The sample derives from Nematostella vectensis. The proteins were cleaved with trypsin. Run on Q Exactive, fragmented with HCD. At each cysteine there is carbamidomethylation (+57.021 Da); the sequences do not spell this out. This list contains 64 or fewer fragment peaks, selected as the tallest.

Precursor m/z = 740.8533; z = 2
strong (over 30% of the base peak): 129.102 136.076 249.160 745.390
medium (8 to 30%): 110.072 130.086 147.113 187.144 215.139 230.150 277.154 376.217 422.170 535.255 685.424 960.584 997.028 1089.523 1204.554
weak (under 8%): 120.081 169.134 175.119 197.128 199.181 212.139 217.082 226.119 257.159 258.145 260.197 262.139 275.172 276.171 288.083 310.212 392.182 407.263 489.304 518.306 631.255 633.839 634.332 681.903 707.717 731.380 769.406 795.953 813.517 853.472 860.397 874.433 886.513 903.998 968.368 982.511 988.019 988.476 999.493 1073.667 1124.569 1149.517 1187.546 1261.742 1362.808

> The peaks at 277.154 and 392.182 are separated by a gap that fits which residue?
The residue matching the gap of 115.028 is aspartate (D), residue mass 115.027.

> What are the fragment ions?
129.10 y1-H2O, 130.09 y1-NH3, 136.08 imm(Y), 147.11 y1, 217.08 int(DT), 249.16 a2, 262.14 y2, 277.15 b2, 392.18 b3, 422.17 y3, 535.26 y4, 745.39 y6, 874.43 y7, 988.48 y8, 1089.52 y9, 1204.55 y10

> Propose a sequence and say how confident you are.
YLDTNEPLICDK
Match confidence: 99%

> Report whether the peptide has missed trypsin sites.
There are none.

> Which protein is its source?
N-alpha-acetyltransferase 15, NatA auxiliary subunit (NEMVEDRAFT_v1g107042, A7S752), residues 213 to 224.

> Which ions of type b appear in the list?
b2 and b3.

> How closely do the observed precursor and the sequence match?
The m/z should be 740.8530 in theory, so the error is +0.3 ppm.